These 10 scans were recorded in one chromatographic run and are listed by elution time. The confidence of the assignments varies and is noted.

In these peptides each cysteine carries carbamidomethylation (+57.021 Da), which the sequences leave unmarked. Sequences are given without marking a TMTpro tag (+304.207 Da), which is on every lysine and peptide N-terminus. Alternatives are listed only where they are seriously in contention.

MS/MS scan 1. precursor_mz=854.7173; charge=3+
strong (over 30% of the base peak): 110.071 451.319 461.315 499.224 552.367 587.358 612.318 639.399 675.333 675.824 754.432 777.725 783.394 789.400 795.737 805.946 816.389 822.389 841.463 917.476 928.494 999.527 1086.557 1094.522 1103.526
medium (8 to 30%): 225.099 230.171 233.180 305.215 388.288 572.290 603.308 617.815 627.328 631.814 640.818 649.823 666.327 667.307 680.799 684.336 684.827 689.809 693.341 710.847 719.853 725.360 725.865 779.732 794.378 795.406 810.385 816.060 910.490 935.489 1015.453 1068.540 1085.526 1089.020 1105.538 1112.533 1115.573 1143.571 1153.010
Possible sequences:
1. RGS[+79.9663]SSSS[+79.9663]PEHSASSDSTK [0.30]
2. RGSSS[+79.9663]SS[+79.9663]PEHSASSDSTK [0.15]
3. RGSS[+79.9663]SSS[+79.9663]PEHSASSDSTK [0.10]
4. RGS[+79.9663]SS[+79.9663]SSPEHSASSDSTK [0.10]
5. something unlisted [0.35]
Localization is not certain.
Measured neutral mass: 2561.130 Da
Annotated peaks for the leading candidate: immonium H 110.07 | int(HS) 225.10 | whole tag 305.22 | y1 451.32 | b1 461.32 | y2 552.37 | b3-98 587.36 | y9-18^2+ 603.31 | y9^2+ 612.32 | y3 639.40 | b10-98^2+ 689.81 | y11^2+ 725.36 | y11^2+ 13C 725.87 | y4 754.43 | y5 841.46 | y6 928.49 | y7 999.53 | b7-98 1015.45 | y8-18 1068.54 | y8 1086.56

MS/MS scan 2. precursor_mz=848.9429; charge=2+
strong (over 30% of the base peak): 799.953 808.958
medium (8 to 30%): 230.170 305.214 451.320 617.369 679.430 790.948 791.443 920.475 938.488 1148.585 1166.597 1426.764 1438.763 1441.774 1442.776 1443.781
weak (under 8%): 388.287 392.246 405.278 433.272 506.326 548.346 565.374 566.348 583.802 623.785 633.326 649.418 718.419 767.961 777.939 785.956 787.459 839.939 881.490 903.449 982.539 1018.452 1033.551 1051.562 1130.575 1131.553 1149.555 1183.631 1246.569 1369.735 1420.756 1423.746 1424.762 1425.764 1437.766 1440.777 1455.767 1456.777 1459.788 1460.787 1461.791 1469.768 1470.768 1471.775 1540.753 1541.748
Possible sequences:
1. SRS[+79.9663]TSDLDK [0.95]
Mass error: +1.3 ppm; Measured neutral mass: 1695.871 Da
Annotated peaks: whole tag 305.21 | b1 392.25 | y1 451.32 | b2 548.35 | y2 566.35 | b3-98 617.37 | b8^2+ 623.79 | y3 679.43 | b4-98 718.42 | p-98^2+ 799.95 | p-18^2+ 839.94 | y5 881.49 | b6-98 920.48 | y6 982.54 | b6 1018.45 | b7-98 1033.55 | y7-98 1051.56 | b8-98 1148.59 | b8 1246.57

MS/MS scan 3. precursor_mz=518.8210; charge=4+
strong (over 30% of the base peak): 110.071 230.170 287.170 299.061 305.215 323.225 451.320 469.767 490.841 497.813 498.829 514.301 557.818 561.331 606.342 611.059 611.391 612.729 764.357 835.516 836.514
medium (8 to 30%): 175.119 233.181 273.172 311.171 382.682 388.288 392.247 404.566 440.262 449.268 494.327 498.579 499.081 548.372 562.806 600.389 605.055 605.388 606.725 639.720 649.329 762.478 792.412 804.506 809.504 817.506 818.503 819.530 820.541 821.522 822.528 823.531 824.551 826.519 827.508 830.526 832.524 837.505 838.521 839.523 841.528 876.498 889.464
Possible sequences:
1. KSTS[+79.9663]PKK [0.70]
2. KST[+79.9663]SPKK [0.15]
3. something unlisted [0.15]
Localization is not certain.
Measured neutral mass: 2071.255 Da
Annotated peaks for the leading candidate: whole tag 305.22 | y1 451.32 | y3^2+ 490.84 | p-98^4+ 494.33 | b4-98^2+ 497.81 | b6-98^2+ 762.48 | b2 824.55

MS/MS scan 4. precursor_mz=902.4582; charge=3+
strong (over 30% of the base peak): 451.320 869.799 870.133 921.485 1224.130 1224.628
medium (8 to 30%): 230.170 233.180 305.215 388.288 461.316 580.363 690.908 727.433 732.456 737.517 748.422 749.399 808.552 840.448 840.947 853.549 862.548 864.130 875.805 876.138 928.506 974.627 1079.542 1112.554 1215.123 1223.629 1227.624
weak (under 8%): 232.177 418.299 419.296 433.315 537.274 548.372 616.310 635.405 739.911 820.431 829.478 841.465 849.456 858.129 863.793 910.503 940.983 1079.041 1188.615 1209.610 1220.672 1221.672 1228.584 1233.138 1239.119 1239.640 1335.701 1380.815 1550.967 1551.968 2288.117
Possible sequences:
1. RKPSTSDDS[+79.9663]DSNFEK [0.95]
2. RKPSTSDDSDS[+79.9663]NFEK [0.05]
Localization is not certain.
Mass error: +0.0 ppm; Measured neutral mass: 2704.353 Da
Annotated peaks for the leading candidate: whole tag 305.22 | y1 451.32 | b1 461.32 | y2 580.36 | b7^2+ 690.91 | y3 727.43 | b8-17^2+ 739.91 | b8^2+ 748.42 | b10-98^2+ 840.45 | b10-98^2+ 13C 840.95 | p-98^3+ 869.80 | p-98^3+ 13C 870.13 | y5-18 910.50 | y5 928.51 | b12-98^2+ 940.98 | b14-98^2+ 1079.04 | b14-98^2+ 13C 1079.54 | y7-98 1112.55 | b7 1380.82

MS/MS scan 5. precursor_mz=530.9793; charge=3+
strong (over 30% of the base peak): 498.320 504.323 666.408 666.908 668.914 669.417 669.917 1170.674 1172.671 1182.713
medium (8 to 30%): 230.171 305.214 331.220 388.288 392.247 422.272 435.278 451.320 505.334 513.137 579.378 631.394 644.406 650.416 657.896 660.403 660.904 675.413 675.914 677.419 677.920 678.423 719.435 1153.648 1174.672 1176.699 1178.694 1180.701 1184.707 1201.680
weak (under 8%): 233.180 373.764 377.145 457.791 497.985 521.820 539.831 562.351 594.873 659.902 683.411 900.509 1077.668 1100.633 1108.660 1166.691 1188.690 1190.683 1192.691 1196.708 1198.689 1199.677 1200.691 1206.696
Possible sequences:
1. SLRLS[+79.9663]AQK [0.99]
Mass error: +0.6 ppm; Measured neutral mass: 1589.916 Da
Annotated peaks: whole tag 305.21 | b3^2+ 331.22 | b1 392.25 | b5-98^2+ 422.27 | y1 451.32 | b6-98^2+ 457.79 | p-98^3+ 498.32 | b2 505.33 | b7-98^2+ 521.82 | y2-17 562.35 | y2 579.38 | b3-17 644.41 | y3 650.42 | y4-98 719.44 | y7 1199.68 | y7 13C 1200.69

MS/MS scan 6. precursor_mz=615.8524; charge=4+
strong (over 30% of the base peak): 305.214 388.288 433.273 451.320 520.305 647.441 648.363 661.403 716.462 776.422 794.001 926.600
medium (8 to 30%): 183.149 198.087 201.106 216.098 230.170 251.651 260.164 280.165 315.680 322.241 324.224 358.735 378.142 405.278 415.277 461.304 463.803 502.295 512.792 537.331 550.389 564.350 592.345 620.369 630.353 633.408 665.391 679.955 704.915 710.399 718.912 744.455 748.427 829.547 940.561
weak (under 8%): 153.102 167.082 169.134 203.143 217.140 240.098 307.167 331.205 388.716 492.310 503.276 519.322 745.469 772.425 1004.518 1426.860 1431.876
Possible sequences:
1. QSQQPMKPIS[+79.9663]PVK [0.99]
Mass error: +0.5 ppm; Measured neutral mass: 2459.380 Da
Annotated peaks: int(SQ-18) 198.09 | int(SQ) 216.10 | whole tag 305.21 | y3^2+ 324.22 | y4-98^2+ 358.74 | int(PIS[+79.9663]) 378.14 | a1 405.28 | y5-98^2+ 415.28 | b1 433.27 | y1 451.32 | y6-98^2+ 463.80 | a2 492.31 | b2-18 502.30 | b2-17 503.28 | y6^2+ 512.79 | b2 520.31 | y2 550.39 | int(MK) 564.35 | a3 620.37 | b3-18 630.35 | y3 647.44 | b3 648.36 | int(PMK) 661.40 | y7-98^2+ 679.96 | b7-17^2+ 710.40 | y4-98 716.46 | b7^2+ 718.91 | y8-98^2+ 745.47 | a4 748.43 | b4 776.42 | y9-98^2+ 794.00 | y5-98 829.55 | y6-98 926.60 | b6 1004.52

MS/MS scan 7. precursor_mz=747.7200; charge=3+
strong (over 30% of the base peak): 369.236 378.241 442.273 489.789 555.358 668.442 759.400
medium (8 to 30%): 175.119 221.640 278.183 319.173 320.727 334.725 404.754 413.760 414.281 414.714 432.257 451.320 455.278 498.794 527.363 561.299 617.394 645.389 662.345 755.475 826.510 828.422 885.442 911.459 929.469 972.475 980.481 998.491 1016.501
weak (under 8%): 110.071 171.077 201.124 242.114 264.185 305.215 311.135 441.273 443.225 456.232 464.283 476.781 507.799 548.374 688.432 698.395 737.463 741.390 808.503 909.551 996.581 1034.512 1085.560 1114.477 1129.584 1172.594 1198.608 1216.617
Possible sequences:
1. HIISATSLSTS[+79.9663]PTELGSR [0.99]
Mass error: +0.3 ppm; Measured neutral mass: 2240.138 Da
Annotated peaks: immonium H 110.07 | y1 175.12 | int(IS) 201.12 | b1^2+ 221.64 | b2^2+ 278.18 | whole tag 305.22 | y3 319.17 | b3^2+ 334.73 | b4-18^2+ 369.24 | b4^2+ 378.24 | b5-18^2+ 404.75 | b5^2+ 413.76 | a1 414.28 | y8-98^2+ 414.71 | y4 432.26 | b1 442.27 | b6-18^2+ 455.28 | b6^2+ 464.28 | b7-18^2+ 498.79 | b7^2+ 507.80 | a2 527.36 | b2 555.36 | y5 561.30 | y6 662.35 | b3 668.44 | b4-18 737.46 | y7-18 741.39 | b4 755.48 | y7 759.40 | b5-18 808.50 | b5 826.51 | y8-98 828.42 | b6-18 909.55 | y9-98 929.47 | b7-18 996.58 | y10-98 1016.50 | y10 1114.48 | y11-98 1129.58 | y12-98 1216.62

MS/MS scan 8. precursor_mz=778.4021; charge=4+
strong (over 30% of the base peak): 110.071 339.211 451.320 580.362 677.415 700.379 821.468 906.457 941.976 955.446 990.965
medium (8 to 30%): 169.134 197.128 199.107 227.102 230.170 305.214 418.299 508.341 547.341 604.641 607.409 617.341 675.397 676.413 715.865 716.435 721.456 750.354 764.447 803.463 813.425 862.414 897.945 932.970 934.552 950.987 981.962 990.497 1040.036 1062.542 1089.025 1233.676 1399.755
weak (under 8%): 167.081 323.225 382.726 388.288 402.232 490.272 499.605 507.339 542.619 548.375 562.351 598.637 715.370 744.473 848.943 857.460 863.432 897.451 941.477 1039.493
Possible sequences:
1. LEQTSVRDPS[+79.9663]PEADAPVLGSPEK [0.99]
Mass error: -1.2 ppm; Measured neutral mass: 3109.579 Da
Annotated peaks: int(PV-28) 169.13 | int(PV) 197.13 | int(PE-28) 199.11 | int(PE) 227.10 | whole tag 305.21 | y3^2+ 339.21 | y4^2+ 382.73 | y5-18^2+ 402.23 | b1 418.30 | y1 451.32 | b2 547.34 | y2-18 562.35 | y2 580.36 | b8^2+ 617.34 | b3 675.40 | y3 677.42 | b10-98^2+ 700.38 | y4 764.45 | y5-18 803.46 | b12-98^2+ 813.43 | y5 821.47 | b13-98^2+ 848.94 | b12^2+ 862.41 | b14-98^2+ 906.46 | y6 934.55 | b15-98^2+ 941.98 | b14^2+ 955.45 | b15-18^2+ 981.96 | b16-98^2+ 990.50 | b15^2+ 990.97 | b16^2+ 1039.49 | b17-98^2+ 1040.04 | b17^2+ 1089.03 | b8 1233.68 | b10-98 1399.76

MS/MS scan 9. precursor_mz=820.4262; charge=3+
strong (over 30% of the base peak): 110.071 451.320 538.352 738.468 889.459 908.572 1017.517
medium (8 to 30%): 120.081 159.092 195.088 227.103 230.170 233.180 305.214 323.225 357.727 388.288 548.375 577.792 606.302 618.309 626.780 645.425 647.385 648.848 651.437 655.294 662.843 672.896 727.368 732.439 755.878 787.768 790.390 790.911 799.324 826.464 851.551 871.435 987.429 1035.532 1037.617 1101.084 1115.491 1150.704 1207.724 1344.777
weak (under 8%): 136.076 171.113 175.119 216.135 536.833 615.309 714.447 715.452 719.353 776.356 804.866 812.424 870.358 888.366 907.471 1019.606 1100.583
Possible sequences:
1. S[+79.9663]EDTAVQHGLEGLSISK [0.99]
Mass error: -1.4 ppm; Measured neutral mass: 2458.257 Da
Annotated peaks: immonium H 110.07 | int(AV) 171.11 | int(HG) 195.09 | whole tag 305.21 | y1 451.32 | y2 538.35 | b8-98^2+ 577.79 | b9-98^2+ 606.30 | b3-98 618.31 | b8^2+ 626.78 | y3 651.44 | b9^2+ 655.29 | b10-98^2+ 662.84 | y10^2+ 672.90 | b4-98 719.35 | b11-98^2+ 727.37 | y4 738.47 | b12-98^2+ 755.88 | b11^2+ 776.36 | p-98^3+ 787.77 | b5-98 790.39 | b4-18 799.32 | b12^2+ 804.87 | b13-98^2+ 812.42 | y5 851.55 | b5-18 870.36 | b5 888.37 | b6-98 889.46 | y6 908.57 | b6 987.43 | b7-98 1017.52 | y7-18 1019.61 | y7 1037.62 | b7 1115.49 | y8 1150.70 | y9 1207.72 | y10 1344.78

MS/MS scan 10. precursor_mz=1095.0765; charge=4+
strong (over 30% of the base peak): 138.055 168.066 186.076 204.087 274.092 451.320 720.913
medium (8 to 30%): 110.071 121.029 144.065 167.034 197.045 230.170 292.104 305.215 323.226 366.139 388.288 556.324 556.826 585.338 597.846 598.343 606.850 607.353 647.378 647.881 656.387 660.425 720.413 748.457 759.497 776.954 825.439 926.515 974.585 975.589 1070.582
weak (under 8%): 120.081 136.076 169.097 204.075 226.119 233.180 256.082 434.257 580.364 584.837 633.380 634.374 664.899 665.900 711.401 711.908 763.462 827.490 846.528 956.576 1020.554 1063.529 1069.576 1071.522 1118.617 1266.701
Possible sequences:
1. ELLVSQHTVQLVGGLS[+79.9663]PLSSPSDTKAES[+79.9663]PAEK [0.25]
2. ELLVSQHTVQLVGGLSPLSS[+79.9663]PSDTKAES[+79.9663]PAEK [0.15]
3. ELLVSQHTVQLVGGLS[+79.9663]PLSS[+79.9663]PSDTKAESPAEK [0.15]
4. ELLVSQHTVQLVGGLSPLSSPS[+79.9663]DTKAES[+79.9663]PAEK [0.05]
5. something unlisted [0.40]
Localization is not certain.
Measured neutral mass: 4376.277 Da
Annotated peaks for the leading candidate: immonium H 110.07 | whole tag 305.22 | b1 434.26 | y1 451.32 | b7^2+ 556.32 | b7^2+ 13C 556.83 | y2 580.36 | b8-18^2+ 597.85 | b8-17^2+ 598.34 | b8^2+ 606.85 | y3-17 634.37 | b9-18^2+ 647.38 | b9-18^2+ 13C 647.88 | b9^2+ 656.39 | b3 660.43 | b10-18^2+ 711.40 | b10-17^2+ 711.91 | b10^2+ 720.41 | b10^2+ 13C 720.91 | y4 748.46 | b4 759.50 | b11^2+ 776.95 | b5 846.53 | b6-18 956.58 | b6 974.59 | p-98^4+ 1070.58

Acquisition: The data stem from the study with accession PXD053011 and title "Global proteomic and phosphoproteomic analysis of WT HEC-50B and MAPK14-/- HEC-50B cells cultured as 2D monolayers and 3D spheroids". In terms of species, the sample is from Homo sapiens. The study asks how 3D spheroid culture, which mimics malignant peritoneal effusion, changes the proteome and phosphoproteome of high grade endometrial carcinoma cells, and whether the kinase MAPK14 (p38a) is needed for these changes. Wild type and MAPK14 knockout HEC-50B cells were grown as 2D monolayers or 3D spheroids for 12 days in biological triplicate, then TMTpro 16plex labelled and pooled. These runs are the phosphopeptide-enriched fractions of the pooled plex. Sample details: strain: HEC-50B; material: cells; time: 12 days culture; extract: phosphopeptides (Fe-NTA enrichment); mixed conditions: wild type and MAPK14 knockout, 2D monolayer and 3D spheroid; fraction: 4. The protein sample was treated with trypsin for digestion. Measured on Orbitrap Exploris 480 (HCD).